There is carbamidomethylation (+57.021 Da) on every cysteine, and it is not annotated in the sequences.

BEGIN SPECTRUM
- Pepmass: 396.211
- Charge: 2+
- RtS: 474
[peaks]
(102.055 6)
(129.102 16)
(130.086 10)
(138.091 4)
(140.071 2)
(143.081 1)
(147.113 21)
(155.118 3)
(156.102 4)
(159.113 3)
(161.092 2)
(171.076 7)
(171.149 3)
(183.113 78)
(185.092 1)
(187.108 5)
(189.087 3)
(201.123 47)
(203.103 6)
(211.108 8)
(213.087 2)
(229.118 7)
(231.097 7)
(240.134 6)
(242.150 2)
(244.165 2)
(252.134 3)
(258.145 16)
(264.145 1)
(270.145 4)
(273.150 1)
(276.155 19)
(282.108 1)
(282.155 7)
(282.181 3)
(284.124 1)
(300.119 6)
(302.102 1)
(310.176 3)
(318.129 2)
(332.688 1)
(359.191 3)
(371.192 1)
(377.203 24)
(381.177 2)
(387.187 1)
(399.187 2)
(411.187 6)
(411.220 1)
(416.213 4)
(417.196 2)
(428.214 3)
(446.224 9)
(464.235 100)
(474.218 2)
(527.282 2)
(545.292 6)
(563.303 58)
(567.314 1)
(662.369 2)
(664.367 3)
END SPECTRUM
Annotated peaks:
* 147.113 = y1
* 276.155 = y2
* 377.203 = y3
* 464.235 = y4
* 563.303 = y5
* 282.155 = y5++
* 662.369 = y6
* 229.118 = b2
* 129.102 = y1-H2O
* 130.086 = y1-NH3
* 258.145 = y2-H2O
* 359.191 = y3-H2O
* 446.224 = y4-H2O
* 545.292 = y5-H2O
* 273.150 = y5-H2O++
* 211.108 = b2-H2O
* 310.176 = b3-H2O
* 102.055 = a1
* 201.123 = a2
* 159.113 = int. VS-CO
* 161.092 = int. ST-CO
* 171.076 = int. ST-H2O
* 187.108 = int. VS
* 189.087 = int. ST
* 203.103 = int. TE-CO
* 213.087 = int. TE-H2O
* 231.097 = int. TE
* 300.119 = int. STE-H2O
* 318.129 = int. STE
* 417.196 = int. VSTE
Leading candidate: EVVSTEK
Certainty: 0.99
PTMs: none
Formula: C33H58N8O14
Monoisotopic mass: 790.4072 Da
Bond coverage: 6 of 6
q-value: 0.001
Protein: Reactive Intermediate Deaminase A, chloroplastic (RIDA, Q94JQ4)
Residues: 65-71
Stretches of unproven order: none

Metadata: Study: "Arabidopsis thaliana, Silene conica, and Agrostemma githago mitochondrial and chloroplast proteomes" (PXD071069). Sample conditions: organism: Arabidopsis thaliana; strain: Col-0; material: purified chloroplasts from rosette leaves; time: about 9 weeks after sowing; medium: potting mix, short day (10 h light); extract: PreOmics iST lysis, S-trap tryptic digest. Digestion was done with trypsin. The mass spectrometer used was Q Exactive HF, with HCD as the fragmentation method.